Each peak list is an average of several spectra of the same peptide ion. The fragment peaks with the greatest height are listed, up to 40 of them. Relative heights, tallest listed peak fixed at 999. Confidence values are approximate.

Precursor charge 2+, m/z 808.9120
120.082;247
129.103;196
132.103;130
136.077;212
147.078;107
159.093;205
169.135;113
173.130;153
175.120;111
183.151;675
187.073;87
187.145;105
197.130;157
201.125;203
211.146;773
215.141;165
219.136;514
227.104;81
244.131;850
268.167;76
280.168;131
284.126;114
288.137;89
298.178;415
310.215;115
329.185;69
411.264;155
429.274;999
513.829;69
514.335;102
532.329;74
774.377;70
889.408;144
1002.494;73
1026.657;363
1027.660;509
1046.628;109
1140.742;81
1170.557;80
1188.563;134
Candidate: WTSQSALDLGEPLSL - 99%
Modifications: none | Calculated mass: 1615.8094 Da | Backbone bonds with an ion: 7 of 14 | Protein: 6-phosphogluconate dehydrogenase, decarboxylating (gnd, P00350) | Location: 265-279 | Order not fixed by the main ion series: W1-T2, S3-L7, G10-E11, P12-L13
Ions assigned: 132.103 (y1), 219.136 (y2), 429.274 (y4), 288.137 (b2), 774.377 (b7), 889.408 (b8), 1002.494 (b9), 1188.563 (b11), 201.125 (y2-18), 411.264 (y4-18), 1170.557 (b11-18), 280.168 (int PLS-18), 284.126 (int GEP), 298.178 (int PLS), 159.093 (W immonium)

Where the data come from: The sample material stems from Escherichia coli. Method used for fragmentation: HCD.